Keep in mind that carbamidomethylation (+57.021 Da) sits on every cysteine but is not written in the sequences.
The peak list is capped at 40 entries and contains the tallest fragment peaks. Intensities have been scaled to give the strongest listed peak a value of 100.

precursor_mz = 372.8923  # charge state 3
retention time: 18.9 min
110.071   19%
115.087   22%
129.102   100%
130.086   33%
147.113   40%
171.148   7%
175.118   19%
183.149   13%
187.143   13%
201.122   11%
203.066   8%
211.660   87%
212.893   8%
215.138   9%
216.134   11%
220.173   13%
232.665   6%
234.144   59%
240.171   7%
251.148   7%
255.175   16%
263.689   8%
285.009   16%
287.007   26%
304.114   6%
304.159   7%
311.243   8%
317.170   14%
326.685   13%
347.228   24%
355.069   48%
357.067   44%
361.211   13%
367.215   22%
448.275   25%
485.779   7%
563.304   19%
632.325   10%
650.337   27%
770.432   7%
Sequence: KKPISDTISK (99%)
Monoisotopic mass: 1115.6550 Da
Error: +0.0 ppm
Intensity explained: 53%
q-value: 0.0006
Order taken from the database: P3-I4
Fragment ions: y1+ at 147.113; y2+ at 234.144; y3+ at 347.228; y4+ at 448.275; y5+ at 563.304; y6+ at 650.337; b2++ at 129.102; b7+ at 770.432; b9++ at 485.779; y1-NH3+ at 130.086; y2-H2O+ at 216.134; y6-H2O+ at 632.325; b2-NH3+ at 240.171; b6-NH3++ at 326.685; parent-NH3+++ at 367.215; TI-CO internal at 187.143; IS internal at 201.122; SD internal at 203.066; TI internal at 215.138; SDT internal at 304.114

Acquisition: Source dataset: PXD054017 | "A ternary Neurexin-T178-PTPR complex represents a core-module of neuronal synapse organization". The study's record names Mus musculus and Rattus norvegicus. Sample conditions: material: brain membrane fraction; treatment: none (input membranes); method: Q Exactive HF-X, HCD top25. The protease here was trypsin. The peptide ions were fragmented by HCD.